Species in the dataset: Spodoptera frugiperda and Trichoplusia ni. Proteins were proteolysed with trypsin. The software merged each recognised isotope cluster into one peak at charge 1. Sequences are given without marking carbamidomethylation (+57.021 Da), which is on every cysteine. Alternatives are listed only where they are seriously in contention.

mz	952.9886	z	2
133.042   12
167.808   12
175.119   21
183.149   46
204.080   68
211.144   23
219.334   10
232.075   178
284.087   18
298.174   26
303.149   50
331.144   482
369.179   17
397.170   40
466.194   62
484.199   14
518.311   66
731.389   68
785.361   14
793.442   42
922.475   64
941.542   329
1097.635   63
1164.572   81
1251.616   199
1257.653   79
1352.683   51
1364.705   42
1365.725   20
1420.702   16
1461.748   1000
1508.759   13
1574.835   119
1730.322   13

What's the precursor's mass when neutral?
It is 1903.963 Da, since (m/z − 1.00728) × 2 gives that value.

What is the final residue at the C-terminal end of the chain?
Arginine (R)

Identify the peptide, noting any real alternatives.
CAVLPLSGNAEFQPFVR - high, 99%

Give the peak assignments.
133.04 a1; 175.12 y1; 183.15 int. LP-CO; 204.08 a2; 211.14 int. LP; 232.08 b2; 303.15 a3; 331.14 b3; 518.31 y4; 731.39 y13²⁺; 793.44 y6; 922.48 y7; 1164.57 y10; 1251.62 y11; 1364.71 y12; 1461.75 y13; 1574.84 y14

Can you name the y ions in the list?
y1, y4, y6, y7, y10, y11, y12, y13 and y14.

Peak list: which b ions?
b2 and b3.

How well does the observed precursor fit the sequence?
From the calculated m/z, 952.9880, an error of +0.6 ppm follows.